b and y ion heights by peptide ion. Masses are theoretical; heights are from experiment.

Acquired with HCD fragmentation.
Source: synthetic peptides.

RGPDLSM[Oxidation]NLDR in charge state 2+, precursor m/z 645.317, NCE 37
{175.119, 100} y1
{426.210, 90} b4
{626.326, 13} b6
{539.294, 12} b5
{517.273, 8} y4
{864.424, 7} y7
{214.130, 5} b2
{887.404, 5} b8
{1115.515, 5} b10
{290.146, 4} y2
{403.230, 4} y3
{311.183, 3} b3
{773.361, 3} b7
{1133.526, 3} y10
{751.340, 2} y6
{313.666, 1} b6++
{558.261, 1} b10++

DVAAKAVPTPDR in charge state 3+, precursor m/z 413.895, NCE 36
{585.299, 100} y5
{387.199, 90} y3
{175.119, 88} y1
{215.103, 35} b2
{755.405, 32} y7
{556.309, 29} b6
{286.140, 28} b3
{684.367, 20} y6
{488.246, 18} y4
{357.177, 13} b4
{290.146, 10} y2
{655.377, 10} b7
{194.103, 8} y3++
{485.272, 5} b5
{293.153, 3} y5++
{883.500, 2} y8

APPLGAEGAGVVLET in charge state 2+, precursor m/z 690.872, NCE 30
{920.484, 100} b11
{1019.552, 97} b12
{821.415, 42} b10
{169.097, 21} b2
{1132.636, 21} b13
{120.066, 18} y1
{249.108, 18} y2
{764.394, 18} b9
{436.255, 15} b5
{507.293, 12} b6
{636.335, 12} b7
{693.357, 12} b8
{266.150, 9} b3
{362.192, 9} y3
{379.234, 9} b4

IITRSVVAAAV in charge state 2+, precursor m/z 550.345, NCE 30
{911.567, 100} b9
{189.123, 57} y2
{840.530, 57} b8
{982.604, 38} b10
{420.769, 30} b8++
{769.493, 30} b7
{118.086, 27} y1
{456.287, 12} b9++
{385.250, 9} b7++
{670.425, 9} b6
{873.515, 9} y9
{260.160, 6} y3
{227.175, 5} b2
{331.198, 3} y4
{335.716, 3} b6++
{491.806, 3} b10++
{484.324, 2} b4
{571.356, 2} b5

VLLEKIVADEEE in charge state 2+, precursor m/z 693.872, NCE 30
{213.160, 100} b2
{148.060, 79} y1
{1174.584, 57} y10
{795.534, 46} b7
{696.465, 44} b6
{277.103, 34} y2
{583.381, 32} b5
{1110.641, 32} b10
{1061.500, 27} y9
{981.598, 23} b9
{866.571, 18} b8
{326.244, 16} b3
{455.286, 14} b4
{932.457, 14} y8
{406.146, 10} y3
{592.210, 9} y5
{521.173, 8} y4
{491.303, 7} b9++
{1287.668, 7} y11

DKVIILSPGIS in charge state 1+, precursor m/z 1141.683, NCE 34
{456.282, 100} b4
{569.366, 100} b5
{373.208, 64} y4
{343.198, 52} b3
{769.482, 52} b7
{682.450, 46} b6
{244.129, 28} b2
{460.240, 22} y5
{1036.640, 9} b10
{923.556, 7} b9
{219.134, 3} y2
{686.408, 3} y7
{866.535, 2} b8
{573.324, 1} y6
{799.492, 1} y8

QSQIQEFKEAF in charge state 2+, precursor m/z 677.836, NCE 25
{166.086, 100} y1
{898.430, 74} y7
{595.296, 67} b10++
{494.261, 65} y4
{344.156, 60} b3
{641.329, 60} y5
{770.372, 58} y6
{237.123, 53} y2
{559.777, 49} b9++
{457.241, 42} b4
{216.098, 40} b2
{1011.515, 37} y8
{366.166, 14} y3
{585.299, 14} b5
{861.410, 14} b7
{1139.573, 14} y9
{495.256, 12} b8++
{714.342, 12} b6
{1118.548, 12} b9
{570.290, 9} y9++
{1226.605, 9} y10
{449.719, 7} y7++
{506.261, 7} y8++
{1189.585, 7} b10
{989.505, 5} b8

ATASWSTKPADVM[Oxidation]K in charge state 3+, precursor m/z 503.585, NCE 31
{668.832, 100} y12++
{676.333, 69} y6
{173.092, 62} b2
{633.313, 62} y11++
{589.797, 32} y10++
{496.758, 29} y9++
{393.217, 23} y3
{719.356, 22} y13++
{294.148, 18} y2
{147.113, 14} y1
{992.508, 14} y9
{338.670, 12} y6++
{905.476, 9} y8
{804.428, 8} y7
{508.244, 5} y4
{402.718, 4} y7++
{579.281, 4} y5
{331.161, 3} b4
{453.242, 3} y8++
{1178.587, 2} y10
{244.129, 1} b3
{517.241, 1} b5

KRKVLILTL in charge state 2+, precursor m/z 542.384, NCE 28
{476.837, 100} b8++
{426.313, 77} b7++
{851.619, 51} b7
{233.150, 47} y2
{738.535, 37} b6
{369.771, 16} b6++
{625.451, 11} b5
{346.234, 7} y3
{132.102, 5} y1
{512.367, 3} b4
{952.667, 3} b8
{459.318, 2} y4
{285.203, 1} b2
{413.298, 1} b3

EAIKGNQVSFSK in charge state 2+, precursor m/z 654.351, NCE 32
{866.437, 100} y8
{994.532, 54} y9
{201.087, 49} b2
{497.769, 45} y9++
{468.245, 43} y4
{234.145, 42} y2
{554.311, 26} y10++
{147.113, 22} y1
{381.213, 21} y3
{567.314, 12} y5
{809.415, 12} y7
{589.830, 9} y11++
{1107.616, 9} y10
{314.171, 7} b3
{741.389, 5} b7
{1074.558, 5} b10
{695.372, 4} y6
{927.489, 4} b9
{1161.590, 4} b11
{499.287, 3} b5
{840.457, 3} b8

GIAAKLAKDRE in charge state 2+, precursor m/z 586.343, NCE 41
{731.405, 100} y6
{242.150, 84} b3
{171.113, 82} b2
{618.321, 73} y5
{304.162, 51} y2
{859.500, 38} y7
{1001.574, 32} y9
{930.537, 25} y8
{547.283, 19} y4
{313.187, 11} b4
{419.188, 11} y3
{430.253, 11} y7++
{501.291, 9} y9++
{148.060, 8} y1
{554.366, 7} b6
{465.772, 6} y8++

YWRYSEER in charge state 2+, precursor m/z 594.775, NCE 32
{304.162, 100} y2
{885.389, 66} b6
{175.119, 56} y1
{683.299, 37} y5
{1014.432, 28} b7
{506.251, 14} b3
{350.150, 13} b2
{520.236, 11} y4
{513.244, 8} y7++
{420.204, 7} y6++
{756.346, 7} b5
{669.314, 3} b4
{433.204, 2} y3
{839.401, 2} y6
{507.719, 1} b7++

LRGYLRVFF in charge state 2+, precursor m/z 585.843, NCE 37
{901.493, 100} y7
{166.086, 52} y1
{380.235, 48} b6++
{568.324, 26} y4
{313.155, 22} y2
{503.303, 17} b8++
{490.277, 15} b4
{529.301, 13} y8++
{603.361, 11} b5
{270.192, 9} b2

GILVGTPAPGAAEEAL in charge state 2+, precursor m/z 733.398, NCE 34
{284.197, 100} b3
{757.373, 71} y8
{132.102, 45} y1
{171.113, 40} b2
{203.139, 40} y2
{925.463, 21} y10
{541.334, 11} b6
{709.424, 6} b8
{332.182, 4} y3
{440.287, 4} b5
{1005.573, 3} b12
{1134.615, 3} b13
{461.224, 2} y4
{828.410, 2} y9
{1083.532, 2} y12